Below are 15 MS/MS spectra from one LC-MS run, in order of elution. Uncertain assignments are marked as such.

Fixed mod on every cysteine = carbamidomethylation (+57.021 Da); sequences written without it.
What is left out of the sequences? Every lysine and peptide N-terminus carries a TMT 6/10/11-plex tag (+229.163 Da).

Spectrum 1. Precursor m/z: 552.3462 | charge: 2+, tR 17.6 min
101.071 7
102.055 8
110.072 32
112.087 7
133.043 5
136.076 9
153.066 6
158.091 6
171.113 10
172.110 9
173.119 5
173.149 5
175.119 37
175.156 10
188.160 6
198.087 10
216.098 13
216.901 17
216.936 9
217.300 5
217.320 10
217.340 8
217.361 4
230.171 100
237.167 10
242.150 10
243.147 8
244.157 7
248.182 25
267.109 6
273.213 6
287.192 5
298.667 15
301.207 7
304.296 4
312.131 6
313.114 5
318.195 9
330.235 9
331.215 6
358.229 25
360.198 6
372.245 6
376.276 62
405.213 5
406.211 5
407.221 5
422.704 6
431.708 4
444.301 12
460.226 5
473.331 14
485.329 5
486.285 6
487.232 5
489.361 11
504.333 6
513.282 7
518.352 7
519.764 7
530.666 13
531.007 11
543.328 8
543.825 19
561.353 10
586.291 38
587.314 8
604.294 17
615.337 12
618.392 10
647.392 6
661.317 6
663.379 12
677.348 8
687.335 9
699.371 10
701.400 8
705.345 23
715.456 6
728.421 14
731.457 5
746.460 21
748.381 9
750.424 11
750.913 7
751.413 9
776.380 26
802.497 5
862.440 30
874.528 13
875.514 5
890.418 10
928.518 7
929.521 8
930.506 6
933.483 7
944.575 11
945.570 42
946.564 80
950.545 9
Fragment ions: 102.055 = imm. E; 230.171 = intact tag; 287.192 = b1; 330.235 = a2; 358.229 = b2; 376.276 = y1; 518.352 = y3; 543.825 = prec-NH3++; 647.392 = y4; 728.421 = b6; 746.460 = y5
Proposed peptide: GAVEAAK
Probability correct: 0.85
Close rivals: GAIEGAK - 0.05
The fragments do not clearly separate these candidates.
Elemental formula: C43[13C]8H88N10[15N]2O14
Theoretical neutral mass: 1102.6752 Da

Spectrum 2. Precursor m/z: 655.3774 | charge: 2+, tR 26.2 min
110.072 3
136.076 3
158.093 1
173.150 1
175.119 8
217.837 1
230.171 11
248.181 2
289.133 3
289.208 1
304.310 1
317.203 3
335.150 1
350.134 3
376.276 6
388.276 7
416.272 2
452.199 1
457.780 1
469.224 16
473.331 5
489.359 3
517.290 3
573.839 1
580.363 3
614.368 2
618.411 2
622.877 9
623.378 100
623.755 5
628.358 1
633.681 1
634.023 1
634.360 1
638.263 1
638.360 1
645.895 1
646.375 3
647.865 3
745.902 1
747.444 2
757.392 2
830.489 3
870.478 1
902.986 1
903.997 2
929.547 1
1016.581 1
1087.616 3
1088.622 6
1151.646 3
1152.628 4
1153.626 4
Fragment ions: 230.171 = intact tag; 289.208 = a1; 317.203 = b1; 376.276 = y1; 388.276 = a2; 416.272 = b2; 489.359 = y2; 618.411 = y3; 623.378 = prec-CH4SO++; 646.375 = prec-H2O++; 747.444 = y4; 757.392 = b5-CH4SO; 830.489 = y5-CH4SO; 870.478 = b6-CH4SO; 929.547 = y6-CH4SO
Proposed peptide: SVM[Oxidation]EELK
Probability correct: 0.90
Elemental formula: C51[13C]8H102N10[15N]2O18S
Theoretical neutral mass: 1308.7365 Da

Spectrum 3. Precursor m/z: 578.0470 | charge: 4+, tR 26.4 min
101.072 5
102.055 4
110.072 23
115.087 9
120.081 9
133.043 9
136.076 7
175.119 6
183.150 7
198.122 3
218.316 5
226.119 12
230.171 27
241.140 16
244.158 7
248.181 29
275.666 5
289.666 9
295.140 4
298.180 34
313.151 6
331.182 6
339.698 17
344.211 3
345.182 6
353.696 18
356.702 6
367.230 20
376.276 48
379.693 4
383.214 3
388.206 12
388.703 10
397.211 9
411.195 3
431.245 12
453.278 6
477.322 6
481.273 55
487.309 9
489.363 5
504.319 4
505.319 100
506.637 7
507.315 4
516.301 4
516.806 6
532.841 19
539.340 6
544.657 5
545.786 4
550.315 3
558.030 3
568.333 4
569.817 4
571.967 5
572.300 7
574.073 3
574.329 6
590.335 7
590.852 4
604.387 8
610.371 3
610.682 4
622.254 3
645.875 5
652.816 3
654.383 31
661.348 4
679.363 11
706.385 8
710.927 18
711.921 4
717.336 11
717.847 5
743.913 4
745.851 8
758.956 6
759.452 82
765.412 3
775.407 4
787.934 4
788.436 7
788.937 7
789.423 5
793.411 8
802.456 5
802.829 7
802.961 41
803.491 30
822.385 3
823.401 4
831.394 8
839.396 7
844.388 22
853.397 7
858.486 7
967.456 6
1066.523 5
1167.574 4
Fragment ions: 101.072 = imm. Q; 102.055 = imm. E; 110.072 = imm. H; 120.081 = imm. F; 133.043 = imm. C(cam); 230.171 = intact tag; 244.158 = y2-H2O++; 344.211 = b1; 376.276 = y1; 431.245 = b2; 487.309 = y2-H2O; 505.319 = y2; 550.315 = a3; 604.387 = y3; 652.816 = b9++; 661.348 = b4-H2O; 679.363 = b4; 717.336 = b10++; 745.851 = b11++; 802.456 = y5-NH3; 839.396 = b5; 844.388 = b13-H2O++; 853.397 = b13++; 858.486 = y6-H2O; 967.456 = b6; 1066.523 = b7; 1167.574 = b8
Proposed peptide: NSFTCQVTHEGNTVEK
Probability correct: 0.99
Elemental formula: C92[13C]8H159N25[15N]2O33S
Theoretical neutral mass: 2308.1523 Da

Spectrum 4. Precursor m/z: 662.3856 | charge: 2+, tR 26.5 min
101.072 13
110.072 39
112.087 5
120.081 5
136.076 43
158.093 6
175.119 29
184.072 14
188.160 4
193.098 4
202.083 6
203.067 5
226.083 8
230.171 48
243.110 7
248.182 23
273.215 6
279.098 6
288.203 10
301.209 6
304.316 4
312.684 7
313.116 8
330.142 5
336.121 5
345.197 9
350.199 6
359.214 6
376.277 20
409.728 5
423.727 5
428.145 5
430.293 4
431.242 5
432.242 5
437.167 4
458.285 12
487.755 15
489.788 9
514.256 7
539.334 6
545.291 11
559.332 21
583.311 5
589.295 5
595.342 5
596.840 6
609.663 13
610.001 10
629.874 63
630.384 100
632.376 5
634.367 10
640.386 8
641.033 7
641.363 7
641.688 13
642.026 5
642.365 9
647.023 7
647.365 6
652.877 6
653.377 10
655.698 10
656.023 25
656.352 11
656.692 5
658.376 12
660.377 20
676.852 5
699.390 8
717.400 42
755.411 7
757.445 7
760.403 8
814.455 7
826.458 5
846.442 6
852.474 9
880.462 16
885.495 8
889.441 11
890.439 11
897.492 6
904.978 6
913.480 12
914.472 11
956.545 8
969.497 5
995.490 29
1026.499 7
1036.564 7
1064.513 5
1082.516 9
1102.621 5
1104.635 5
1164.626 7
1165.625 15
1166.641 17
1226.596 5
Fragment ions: 101.072 = imm. Q; 110.072 = imm. H; 112.087 = imm. R-NH3; 158.093 = y1-NH3; 175.119 = y1; 230.171 = intact tag; 273.215 = a1; 288.203 = y2; 301.209 = b1; 640.386 = y5-H2O; 641.363 = y5-NH3; 653.377 = prec-H2O++; 757.445 = y6; 1036.564 = b7
Proposed peptide: AHEVLQELR
Probability correct: 0.75

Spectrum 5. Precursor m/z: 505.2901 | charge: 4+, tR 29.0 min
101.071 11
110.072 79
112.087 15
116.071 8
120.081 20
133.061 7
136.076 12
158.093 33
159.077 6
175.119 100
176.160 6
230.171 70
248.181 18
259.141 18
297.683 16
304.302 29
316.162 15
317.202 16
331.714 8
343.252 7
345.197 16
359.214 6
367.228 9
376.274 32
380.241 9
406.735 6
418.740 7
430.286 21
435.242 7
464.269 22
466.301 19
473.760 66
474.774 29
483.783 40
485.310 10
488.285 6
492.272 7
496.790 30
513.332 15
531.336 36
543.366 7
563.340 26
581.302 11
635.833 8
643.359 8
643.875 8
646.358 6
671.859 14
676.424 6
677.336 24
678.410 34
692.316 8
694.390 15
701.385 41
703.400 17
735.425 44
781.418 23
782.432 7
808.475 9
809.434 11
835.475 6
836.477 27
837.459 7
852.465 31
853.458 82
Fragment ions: 110.072 = imm. H; 136.076 = imm. Y; 230.171 = intact tag; 376.274 = y1; 464.269 = b2; 513.332 = y2; 563.340 = b3; 671.859 = y10++; 676.424 = b4
Proposed peptide: AYVIGGLVDHNHHK
Probability correct: 0.90
Elemental formula: C86[13C]8H146N24[15N]2O23
Theoretical neutral mass: 2017.1263 Da

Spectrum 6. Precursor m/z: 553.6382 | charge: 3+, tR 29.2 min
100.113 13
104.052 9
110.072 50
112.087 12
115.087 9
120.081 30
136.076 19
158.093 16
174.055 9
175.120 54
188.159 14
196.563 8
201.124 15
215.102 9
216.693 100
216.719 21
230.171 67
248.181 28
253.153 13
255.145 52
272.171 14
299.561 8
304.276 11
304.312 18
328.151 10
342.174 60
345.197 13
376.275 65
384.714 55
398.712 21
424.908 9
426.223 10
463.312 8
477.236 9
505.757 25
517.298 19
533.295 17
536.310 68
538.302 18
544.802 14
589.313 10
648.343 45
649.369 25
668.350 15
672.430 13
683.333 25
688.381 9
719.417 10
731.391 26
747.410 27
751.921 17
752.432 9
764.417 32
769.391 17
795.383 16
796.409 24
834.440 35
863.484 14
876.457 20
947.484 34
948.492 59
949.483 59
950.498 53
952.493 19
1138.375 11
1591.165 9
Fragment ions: 110.072 = imm. H; 230.171 = intact tag; 342.174 = b5++; 345.197 = b1; 376.275 = y1; 398.712 = b6++; 505.757 = b8++; 517.298 = y7++; 536.310 = y2; 683.333 = b5; 764.417 = y4; 796.409 = b6; 863.484 = y5
Proposed peptide: DHSGGIVDICK
Probability correct: 0.99
Elemental formula: C65[13C]8H121N17[15N]2O22S
Theoretical neutral mass: 1657.8863 Da
Protein match: Endoribonuclease LACTB2 (Lactb2, Q561R9)
Likely co-fragmented peptide: GMVMVSPR [z=2] - 175.120 = y1; 272.171 = y2; 589.313 = y5; 648.343 = b4; 688.381 = y6; 747.410 = b5; 834.440 = b6

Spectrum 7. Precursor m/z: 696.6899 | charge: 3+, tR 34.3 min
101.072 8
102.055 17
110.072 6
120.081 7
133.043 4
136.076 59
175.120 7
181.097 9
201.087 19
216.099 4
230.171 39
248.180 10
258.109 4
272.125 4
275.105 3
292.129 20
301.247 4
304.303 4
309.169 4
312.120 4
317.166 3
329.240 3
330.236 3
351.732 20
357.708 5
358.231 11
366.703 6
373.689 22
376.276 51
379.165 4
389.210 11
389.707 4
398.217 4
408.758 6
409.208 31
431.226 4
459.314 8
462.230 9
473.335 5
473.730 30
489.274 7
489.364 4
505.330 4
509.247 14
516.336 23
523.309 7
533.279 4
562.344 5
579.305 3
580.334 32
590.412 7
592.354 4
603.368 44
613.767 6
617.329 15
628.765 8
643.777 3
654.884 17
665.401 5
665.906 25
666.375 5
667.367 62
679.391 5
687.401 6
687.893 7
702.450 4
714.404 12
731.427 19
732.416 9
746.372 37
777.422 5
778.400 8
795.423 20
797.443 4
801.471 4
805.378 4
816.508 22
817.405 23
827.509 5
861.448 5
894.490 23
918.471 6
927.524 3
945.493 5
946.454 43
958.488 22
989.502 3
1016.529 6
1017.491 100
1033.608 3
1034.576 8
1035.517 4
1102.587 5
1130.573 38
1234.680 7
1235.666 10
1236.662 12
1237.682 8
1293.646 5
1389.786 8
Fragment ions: 101.072 = imm. Q; 102.055 = imm. E; 136.076 = imm. Y; 201.087 = EA internal; 216.099 = QS internal; 230.171 = intact tag; 258.109 = QE internal; 272.125 = AEA internal; 292.129 = YQ internal; 330.236 = a1; 358.231 = b1; 376.276 = y1; 379.165 = YQS internal; 389.210 = y5-H2O++; 389.707 = y5-NH3++; 398.217 = y5++; 459.314 = y2-CH4SO; 489.274 = b2; 516.336 = y3-CH4SO; 523.309 = y2; 580.334 = y3; 603.368 = y4-CH4SO; 617.329 = b3; 667.367 = y4; 731.427 = y5-CH4SO; 746.372 = b4; 777.422 = y5-H2O; 778.400 = y5-NH3; 795.423 = y5; 817.405 = b5; 894.490 = y6-CH4SO; 946.454 = b6; 958.488 = y6; 989.502 = a7; 1017.491 = b7; 1130.573 = b8; 1293.646 = b9
Proposed peptide: QMQEAEAIYQSGM[Oxidation]K
Probability correct: 0.99
Elemental formula: C83[13C]8H148N20[15N]2O29S2
Theoretical neutral mass: 2087.0433 Da

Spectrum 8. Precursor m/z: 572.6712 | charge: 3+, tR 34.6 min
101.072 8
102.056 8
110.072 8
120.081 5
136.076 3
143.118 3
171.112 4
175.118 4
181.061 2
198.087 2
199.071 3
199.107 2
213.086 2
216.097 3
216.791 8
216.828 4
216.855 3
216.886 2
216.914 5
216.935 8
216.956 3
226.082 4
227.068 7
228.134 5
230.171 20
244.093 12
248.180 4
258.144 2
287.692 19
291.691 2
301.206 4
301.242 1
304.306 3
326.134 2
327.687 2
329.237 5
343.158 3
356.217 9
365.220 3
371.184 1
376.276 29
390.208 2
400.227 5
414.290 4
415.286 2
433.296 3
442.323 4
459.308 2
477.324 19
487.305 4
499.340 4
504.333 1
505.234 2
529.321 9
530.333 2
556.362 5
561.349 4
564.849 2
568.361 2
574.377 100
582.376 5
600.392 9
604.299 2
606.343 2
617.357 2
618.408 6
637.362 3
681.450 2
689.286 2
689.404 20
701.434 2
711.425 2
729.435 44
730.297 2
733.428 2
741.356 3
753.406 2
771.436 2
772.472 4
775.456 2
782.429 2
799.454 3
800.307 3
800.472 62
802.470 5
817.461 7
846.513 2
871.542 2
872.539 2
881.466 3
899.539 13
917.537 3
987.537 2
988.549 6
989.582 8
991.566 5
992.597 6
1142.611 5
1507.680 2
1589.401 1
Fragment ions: 101.072 = imm. Q; 102.056 = imm. E; 143.118 = LG-CO internal; 171.112 = LG internal; 199.107 = PT internal; 213.086 = DP internal; 216.097 = QD-CO internal; 228.134 = VQ internal; 230.171 = intact tag; 244.093 = QD internal; 287.692 = y3++; 301.242 = a1; 329.237 = b1; 343.158 = VQD internal; 376.276 = y1; 400.227 = y5-H2O++; 442.323 = b2; 477.324 = y2; 499.340 = b3; 556.362 = y3-H2O; 574.377 = y3; 582.376 = b4-H2O; 600.392 = b4; 689.404 = y4; 711.425 = b5-H2O; 729.435 = b5; 772.472 = a6; 799.454 = y5-H2O; 800.472 = b6; 817.461 = y5; 871.542 = a7; 899.539 = b7
Proposed peptide: VLGTEAVQDPTK
Probability correct: 0.99
Elemental formula: C70[13C]8H132N16[15N]2O24
Theoretical neutral mass: 1714.9871 Da

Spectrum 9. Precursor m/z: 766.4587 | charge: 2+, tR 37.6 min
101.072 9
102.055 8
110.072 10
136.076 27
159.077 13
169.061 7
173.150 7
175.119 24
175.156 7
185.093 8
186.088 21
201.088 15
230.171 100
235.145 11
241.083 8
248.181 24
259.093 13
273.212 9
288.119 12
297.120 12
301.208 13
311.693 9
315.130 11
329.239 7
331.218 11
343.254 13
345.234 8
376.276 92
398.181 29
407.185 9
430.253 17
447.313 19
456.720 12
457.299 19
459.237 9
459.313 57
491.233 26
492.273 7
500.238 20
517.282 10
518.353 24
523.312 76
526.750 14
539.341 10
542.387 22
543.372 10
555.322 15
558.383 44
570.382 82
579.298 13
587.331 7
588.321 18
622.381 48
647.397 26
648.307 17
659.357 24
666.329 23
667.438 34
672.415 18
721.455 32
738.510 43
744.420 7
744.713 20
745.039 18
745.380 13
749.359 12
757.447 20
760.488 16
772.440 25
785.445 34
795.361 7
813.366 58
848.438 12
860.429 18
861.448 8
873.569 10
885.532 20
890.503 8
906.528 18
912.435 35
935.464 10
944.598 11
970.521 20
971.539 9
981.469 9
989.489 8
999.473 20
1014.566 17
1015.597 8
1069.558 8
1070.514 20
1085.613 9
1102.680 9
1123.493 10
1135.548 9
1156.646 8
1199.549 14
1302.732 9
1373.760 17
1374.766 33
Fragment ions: 102.055 = imm. E; 230.171 = intact tag; 273.212 = a1; 288.119 = ESA internal; 301.208 = b1; 376.276 = y1; 430.253 = b2; 447.313 = y2; 517.282 = b3; 518.353 = y3; 588.321 = b4; 647.397 = y4; 659.357 = b5; 757.447 = prec-H2O++; 760.488 = y5; 772.440 = b6; 873.569 = y6; 885.532 = b7; 944.598 = y7; 1014.566 = b8; 1085.613 = b9; 1102.680 = y9; 1156.646 = b10
Proposed peptide: AESAALIEAAK
Probability correct: 0.99
Elemental formula: C62[13C]8H120N14[15N]2O21
Theoretical neutral mass: 1530.9023 Da
Protein match: CCR4-NOT transcription complex subunit 10 (Cnot10, Q5XIA4)

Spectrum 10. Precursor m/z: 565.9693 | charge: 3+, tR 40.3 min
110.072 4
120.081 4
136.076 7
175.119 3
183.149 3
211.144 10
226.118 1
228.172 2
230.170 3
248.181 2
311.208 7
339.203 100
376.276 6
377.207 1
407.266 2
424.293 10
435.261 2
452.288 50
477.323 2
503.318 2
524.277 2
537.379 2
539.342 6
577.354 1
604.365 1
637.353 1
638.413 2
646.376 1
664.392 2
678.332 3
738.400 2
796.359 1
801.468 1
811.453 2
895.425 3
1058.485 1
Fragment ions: 120.081 = imm. F; 136.076 = imm. Y; 230.170 = intact tag; 376.276 = y1; 477.323 = y2; 577.354 = b3; 637.353 = y3; 646.376 = b4-H2O; 664.392 = b4; 738.400 = y4; 811.453 = b5
Proposed peptide: YALSFM[Oxidation]TCTK
Probability correct: 0.90
Elemental formula: C70[13C]8H124N14[15N]2O21S2
Theoretical neutral mass: 1694.8777 Da
Protein match: Peptidylglycine alpha-amidating monooxygenase (Pam, P14925)

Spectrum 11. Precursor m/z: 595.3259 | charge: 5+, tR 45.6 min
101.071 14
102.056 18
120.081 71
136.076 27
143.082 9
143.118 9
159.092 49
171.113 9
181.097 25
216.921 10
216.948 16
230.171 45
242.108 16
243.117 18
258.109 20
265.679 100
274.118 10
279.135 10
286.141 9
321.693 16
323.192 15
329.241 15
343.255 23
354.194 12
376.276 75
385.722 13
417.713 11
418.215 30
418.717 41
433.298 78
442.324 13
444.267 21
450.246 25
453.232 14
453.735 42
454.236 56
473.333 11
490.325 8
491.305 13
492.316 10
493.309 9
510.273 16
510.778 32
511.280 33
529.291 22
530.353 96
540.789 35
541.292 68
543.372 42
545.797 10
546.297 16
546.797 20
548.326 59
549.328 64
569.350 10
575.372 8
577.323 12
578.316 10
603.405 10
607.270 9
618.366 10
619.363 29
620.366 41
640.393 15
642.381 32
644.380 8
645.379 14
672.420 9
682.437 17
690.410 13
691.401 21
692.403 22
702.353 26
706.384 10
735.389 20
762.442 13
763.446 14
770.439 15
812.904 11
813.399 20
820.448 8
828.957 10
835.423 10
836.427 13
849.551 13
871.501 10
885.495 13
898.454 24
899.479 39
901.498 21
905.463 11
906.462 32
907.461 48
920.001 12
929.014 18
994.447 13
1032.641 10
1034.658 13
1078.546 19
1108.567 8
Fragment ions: 101.071 = imm. Q; 159.092 = imm. W; 230.171 = intact tag; 265.679 = y3++; 286.141 = DGL internal; 323.192 = y4++; 329.241 = b1; 376.276 = y1; 433.298 = y2; 442.324 = b2; 530.353 = y3; 543.372 = b3; 645.379 = y4; 820.448 = b13-NH3++; 828.957 = b13++; 885.495 = b14++; 920.001 = b15-H2O++; 929.014 = b15++
Proposed peptide: VLTPTQVM[Oxidation]NRPSSISWDGLDPGK
Probability correct: 0.90
Elemental formula: C125[13C]8H216N32[15N]2O40S
Theoretical neutral mass: 2971.5843 Da
Protein match: Phosphatidylethanolamine-binding protein 1 (Pebp1, P31044)

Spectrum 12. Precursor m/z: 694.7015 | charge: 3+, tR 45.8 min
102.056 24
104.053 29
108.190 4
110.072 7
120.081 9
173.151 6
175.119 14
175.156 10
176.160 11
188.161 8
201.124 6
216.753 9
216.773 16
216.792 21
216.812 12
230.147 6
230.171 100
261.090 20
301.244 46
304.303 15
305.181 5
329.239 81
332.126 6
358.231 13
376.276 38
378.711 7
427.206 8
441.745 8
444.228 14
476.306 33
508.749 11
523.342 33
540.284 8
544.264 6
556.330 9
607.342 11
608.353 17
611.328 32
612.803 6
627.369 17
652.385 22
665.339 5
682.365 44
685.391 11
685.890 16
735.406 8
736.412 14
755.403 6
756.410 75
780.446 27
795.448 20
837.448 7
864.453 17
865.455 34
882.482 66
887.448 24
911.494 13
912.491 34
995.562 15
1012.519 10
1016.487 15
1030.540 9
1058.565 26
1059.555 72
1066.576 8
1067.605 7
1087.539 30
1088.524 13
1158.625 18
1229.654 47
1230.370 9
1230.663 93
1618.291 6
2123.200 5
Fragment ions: 102.056 = imm. E; 104.053 = imm. M; 110.072 = imm. H; 175.119 = y1; 230.171 = intact tag; 332.126 = AEM internal; 358.231 = b1; 427.206 = y3; 441.745 = y8++; 540.284 = y4; 556.330 = b3; 611.328 = y5; 627.369 = b4; 665.339 = y6-NH3; 682.365 = y6; 756.410 = b5; 795.448 = y7; 865.455 = y8-NH3; 882.482 = y8; 887.448 = b6; 995.562 = y9; 1016.487 = b7; 1087.539 = b8
Proposed peptide: QPTAEMEAISLAALHDR
Probability correct: 0.99
Elemental formula: C86[13C]4H149N24[15N]O29S
Theoretical neutral mass: 2081.0778 Da
Protein match: Phosphoribosylformylglycinamidine synthase (Pfas, D4AB17)
Likely co-fragmented peptide: VFMQEFK [z=2] - 376.276 = y1; 476.306 = b2; 523.342 = y2; 652.385 = y3; 735.406 = b4; 780.446 = y4; 864.453 = b5

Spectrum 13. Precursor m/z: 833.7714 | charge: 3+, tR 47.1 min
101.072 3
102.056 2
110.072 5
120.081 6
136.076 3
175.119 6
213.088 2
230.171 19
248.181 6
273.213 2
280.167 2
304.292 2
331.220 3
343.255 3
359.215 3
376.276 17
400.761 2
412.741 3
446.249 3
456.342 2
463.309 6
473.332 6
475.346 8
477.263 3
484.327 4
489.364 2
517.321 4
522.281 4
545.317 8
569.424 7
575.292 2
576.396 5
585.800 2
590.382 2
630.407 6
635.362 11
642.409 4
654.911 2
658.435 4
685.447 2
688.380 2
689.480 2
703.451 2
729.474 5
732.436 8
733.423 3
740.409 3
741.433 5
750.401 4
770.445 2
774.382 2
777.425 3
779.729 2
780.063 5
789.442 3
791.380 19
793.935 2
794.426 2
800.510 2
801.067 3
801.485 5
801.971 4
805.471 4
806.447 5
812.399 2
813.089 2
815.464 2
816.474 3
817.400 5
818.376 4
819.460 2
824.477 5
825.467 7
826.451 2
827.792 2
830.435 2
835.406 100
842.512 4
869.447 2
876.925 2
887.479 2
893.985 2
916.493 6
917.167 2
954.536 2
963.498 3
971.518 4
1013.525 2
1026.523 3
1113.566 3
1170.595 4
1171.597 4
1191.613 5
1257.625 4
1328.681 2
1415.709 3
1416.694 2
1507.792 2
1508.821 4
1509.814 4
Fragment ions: 102.056 = imm. E; 110.072 = imm. H; 120.081 = imm. F; 175.119 = y1; 230.171 = intact tag; 517.321 = a3; 545.317 = b3; 585.800 = y10++; 635.362 = y5-H2O; 740.409 = y6; 741.433 = b5; 824.477 = b6-H2O; 869.447 = y7; 971.518 = b7; 1113.566 = y9; 1170.595 = y10; 1171.597 = y10 M+1; 1257.625 = y11; 1328.681 = y12; 1415.709 = y13
Proposed peptide: DSIPVTELSASGPFESHDLLR
Probability correct: 0.99
Elemental formula: C107[13C]4H176N27[15N]O37
Theoretical neutral mass: 2498.2856 Da
Protein match: Proteasome maturation protein (Pomp, M0RBE4)

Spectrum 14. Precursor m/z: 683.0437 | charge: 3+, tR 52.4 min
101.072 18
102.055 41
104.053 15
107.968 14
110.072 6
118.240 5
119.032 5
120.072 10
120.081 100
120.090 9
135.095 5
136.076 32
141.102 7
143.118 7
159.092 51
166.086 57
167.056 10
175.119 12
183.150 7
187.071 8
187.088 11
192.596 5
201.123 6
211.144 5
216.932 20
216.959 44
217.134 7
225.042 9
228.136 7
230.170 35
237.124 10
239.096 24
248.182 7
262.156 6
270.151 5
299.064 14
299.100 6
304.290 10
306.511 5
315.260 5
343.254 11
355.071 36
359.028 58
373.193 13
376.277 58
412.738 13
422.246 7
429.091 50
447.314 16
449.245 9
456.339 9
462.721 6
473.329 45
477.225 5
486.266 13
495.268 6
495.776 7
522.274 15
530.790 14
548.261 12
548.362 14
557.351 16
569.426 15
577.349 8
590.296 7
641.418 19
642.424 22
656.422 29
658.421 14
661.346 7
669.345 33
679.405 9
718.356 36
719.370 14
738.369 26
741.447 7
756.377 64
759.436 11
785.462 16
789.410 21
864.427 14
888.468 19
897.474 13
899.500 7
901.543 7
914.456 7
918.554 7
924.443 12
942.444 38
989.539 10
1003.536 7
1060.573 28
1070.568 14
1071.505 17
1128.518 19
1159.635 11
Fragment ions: 102.055 = imm. E; 175.119 = y1; 230.170 = intact tag; 315.260 = a1; 343.254 = b1; 477.225 = y4; 548.261 = y5; 661.346 = y6; 718.356 = y7; 741.447 = b5-H2O; 759.436 = b5; 789.410 = y8; 888.468 = y9; 989.539 = b7; 1060.573 = b8; 1159.635 = b9
Proposed peptide: LDLSTTEAVVAGIAAACR
Probability correct: 0.90
Elemental formula: C84[13C]4H152N23[15N]O29S
Theoretical neutral mass: 2046.0982 Da
Protein match: Trifunctional purine biosynthetic protein adenosine-3 (Gart, A6JLG8)

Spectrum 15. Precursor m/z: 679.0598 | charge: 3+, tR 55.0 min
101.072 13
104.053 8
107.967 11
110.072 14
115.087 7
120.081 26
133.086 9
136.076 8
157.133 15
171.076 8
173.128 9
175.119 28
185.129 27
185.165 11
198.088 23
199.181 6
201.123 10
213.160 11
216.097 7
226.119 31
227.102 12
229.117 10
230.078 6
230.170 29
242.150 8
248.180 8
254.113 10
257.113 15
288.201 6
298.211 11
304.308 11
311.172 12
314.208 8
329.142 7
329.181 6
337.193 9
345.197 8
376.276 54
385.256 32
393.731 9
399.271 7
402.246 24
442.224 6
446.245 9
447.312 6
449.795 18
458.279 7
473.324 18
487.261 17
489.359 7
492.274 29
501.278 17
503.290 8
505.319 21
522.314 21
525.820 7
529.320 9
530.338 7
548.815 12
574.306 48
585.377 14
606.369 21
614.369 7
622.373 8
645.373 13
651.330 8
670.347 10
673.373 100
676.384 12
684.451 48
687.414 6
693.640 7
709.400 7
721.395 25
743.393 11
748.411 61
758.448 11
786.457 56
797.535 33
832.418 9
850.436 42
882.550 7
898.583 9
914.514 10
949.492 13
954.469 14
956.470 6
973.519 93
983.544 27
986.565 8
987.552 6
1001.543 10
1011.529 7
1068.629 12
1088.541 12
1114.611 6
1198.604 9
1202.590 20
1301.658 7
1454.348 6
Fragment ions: 230.170 = intact tag; 314.208 = VIT internal; 376.276 = y1; 505.319 = y2; 585.377 = b3; 606.369 = y3; 684.451 = b4; 721.395 = y4; 797.535 = b5; 850.436 = y5; 898.583 = b6
Proposed peptide: LLEVITSTVEDTEK
Probability correct: 0.99
Elemental formula: C84[13C]8H157N17[15N]2O31
Theoretical neutral mass: 2034.1502 Da
Protein match: Epiplakin 1 (Eppk1, A0A8I6AHY5)

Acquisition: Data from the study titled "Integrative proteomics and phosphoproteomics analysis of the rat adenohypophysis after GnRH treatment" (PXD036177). Organism of origin: Rattus norvegicus. Sample details: material: adenohypophysis; multiplexed conditions: negative control and GnRH (gonadorelin) treated. Proteolytic enzyme: trypsin. How were the spectra acquired? On Q Exactive HF, using HCD.